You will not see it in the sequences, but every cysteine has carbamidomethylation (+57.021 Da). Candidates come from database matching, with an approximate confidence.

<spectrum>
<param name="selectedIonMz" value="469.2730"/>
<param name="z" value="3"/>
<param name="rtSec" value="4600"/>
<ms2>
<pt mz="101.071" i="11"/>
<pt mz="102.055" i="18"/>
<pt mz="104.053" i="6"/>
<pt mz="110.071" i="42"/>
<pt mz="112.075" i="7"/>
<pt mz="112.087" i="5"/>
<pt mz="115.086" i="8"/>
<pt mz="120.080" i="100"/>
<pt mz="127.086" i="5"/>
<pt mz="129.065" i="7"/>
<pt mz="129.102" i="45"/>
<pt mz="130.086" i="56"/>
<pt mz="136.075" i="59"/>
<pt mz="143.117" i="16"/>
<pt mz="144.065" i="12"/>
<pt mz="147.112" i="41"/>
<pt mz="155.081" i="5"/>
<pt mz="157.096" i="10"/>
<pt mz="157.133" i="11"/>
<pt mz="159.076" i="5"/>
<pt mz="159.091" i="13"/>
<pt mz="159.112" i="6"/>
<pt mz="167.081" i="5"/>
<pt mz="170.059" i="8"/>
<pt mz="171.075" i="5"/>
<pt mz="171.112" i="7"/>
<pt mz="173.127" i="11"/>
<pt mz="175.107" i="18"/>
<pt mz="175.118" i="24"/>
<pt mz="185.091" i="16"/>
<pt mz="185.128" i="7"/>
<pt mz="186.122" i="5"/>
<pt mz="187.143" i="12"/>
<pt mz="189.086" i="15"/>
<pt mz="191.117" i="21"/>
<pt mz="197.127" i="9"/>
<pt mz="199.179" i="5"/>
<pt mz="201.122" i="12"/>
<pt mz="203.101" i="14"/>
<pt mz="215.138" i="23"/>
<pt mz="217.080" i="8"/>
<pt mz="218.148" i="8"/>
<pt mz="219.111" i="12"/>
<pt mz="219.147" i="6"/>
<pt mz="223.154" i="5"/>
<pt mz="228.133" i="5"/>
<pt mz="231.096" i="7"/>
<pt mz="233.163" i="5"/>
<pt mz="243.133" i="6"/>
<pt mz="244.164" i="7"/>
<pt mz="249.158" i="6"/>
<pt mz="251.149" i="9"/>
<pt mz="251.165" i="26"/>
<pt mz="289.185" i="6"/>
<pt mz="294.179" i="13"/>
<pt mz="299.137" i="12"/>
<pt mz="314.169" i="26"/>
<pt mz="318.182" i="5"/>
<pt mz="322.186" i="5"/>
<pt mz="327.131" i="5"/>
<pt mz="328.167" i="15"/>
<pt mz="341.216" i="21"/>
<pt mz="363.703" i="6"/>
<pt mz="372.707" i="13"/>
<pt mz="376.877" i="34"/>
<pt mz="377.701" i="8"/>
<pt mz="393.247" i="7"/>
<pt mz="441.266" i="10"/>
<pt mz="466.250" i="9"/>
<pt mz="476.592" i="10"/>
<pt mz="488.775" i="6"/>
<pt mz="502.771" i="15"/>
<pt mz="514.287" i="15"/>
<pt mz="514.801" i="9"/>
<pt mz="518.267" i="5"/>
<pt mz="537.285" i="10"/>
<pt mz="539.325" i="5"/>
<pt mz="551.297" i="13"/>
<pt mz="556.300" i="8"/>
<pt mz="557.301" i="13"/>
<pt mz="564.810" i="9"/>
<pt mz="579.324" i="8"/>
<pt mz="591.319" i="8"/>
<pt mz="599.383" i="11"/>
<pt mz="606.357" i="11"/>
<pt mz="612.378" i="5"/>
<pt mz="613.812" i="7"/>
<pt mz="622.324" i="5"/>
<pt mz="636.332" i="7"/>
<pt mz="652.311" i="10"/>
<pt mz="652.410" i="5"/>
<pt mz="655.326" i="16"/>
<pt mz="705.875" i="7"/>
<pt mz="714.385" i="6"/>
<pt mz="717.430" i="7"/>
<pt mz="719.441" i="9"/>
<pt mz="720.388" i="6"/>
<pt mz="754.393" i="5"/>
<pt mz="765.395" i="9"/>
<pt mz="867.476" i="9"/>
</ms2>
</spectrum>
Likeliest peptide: YRPTHVIHLAAK
Match confidence: near certain
Modifications: none | Calculated mass: 1404.7990 Da | Bond coverage: 8 of 11 | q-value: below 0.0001 | Source protein: GDP-L-fucose synthase (GFUS, A0A671VRG1) | Protein positions: 114-125 | Species: Sparus aurata | Order not fixed by the main ion series: Y1-T4
Assignments: 147.112: y1 | 218.148: y2 | 289.185: y3 | 539.325: y5 | 652.410: y6 | 518.267: b4 | 655.326: b5 | 328.167: b5^2+ | 754.393: b6 | 377.701: b6^2+ | 867.476: b7 | 502.771: b8^2+ | 129.102: y1-H2O | 130.086: y1-NH3 | 201.122: y2-NH3 | 322.186: internal HLA | 110.071: H immonium | 112.087: R-NH3 immonium | 136.075: Y immonium

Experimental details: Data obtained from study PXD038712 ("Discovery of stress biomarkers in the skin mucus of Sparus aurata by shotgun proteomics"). Source species: Sparus aurata. Sample conditions: material: skin mucus; treatment: hypoxia. Enzymatic digestion was performed using trypsin. Data acquired on Q Exactive.